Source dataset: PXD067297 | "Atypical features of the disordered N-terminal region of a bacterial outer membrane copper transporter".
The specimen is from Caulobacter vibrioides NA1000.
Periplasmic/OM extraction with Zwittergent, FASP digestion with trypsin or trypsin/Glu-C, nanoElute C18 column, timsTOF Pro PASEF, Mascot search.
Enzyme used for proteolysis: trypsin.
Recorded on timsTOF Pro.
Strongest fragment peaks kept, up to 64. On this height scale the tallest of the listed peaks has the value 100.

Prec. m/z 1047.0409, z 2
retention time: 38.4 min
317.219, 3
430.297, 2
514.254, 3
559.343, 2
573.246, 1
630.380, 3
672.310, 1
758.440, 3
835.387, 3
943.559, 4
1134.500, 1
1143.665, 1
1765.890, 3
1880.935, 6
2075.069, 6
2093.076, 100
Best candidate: LVDADSAYDTVK(+57.02)QAELGLK
Estimated probability: 0.90
Could also be: none
Calculated monoisotopic mass: 2092.0688 Da
Precursor error: -0.7 ppm
Matched intensity: 94%
Backbone bonds with an ion: 12 of 18
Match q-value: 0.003
Source protein: TonB-dependent receptor (CCNA_03248, A0A0H3CB68)
Protein positions: 629-647
Taxon: Caulobacter vibrioides
Interpreted peaks:
317.219, 3 = y3
430.297, 2 = y4
514.254, 3 = b5
559.343, 2 = y5
573.246, 1 = ?
630.380, 3 = y6
672.310, 1 = b7
758.440, 3 = y7
835.387, 3 = b8
943.559, 4 = y8
1134.500, 1 = ?
1143.665, 1 = y10
1765.890, 3 = y16
1880.935, 6 = y17
2075.069, 6 = ?
2093.076, 100 = p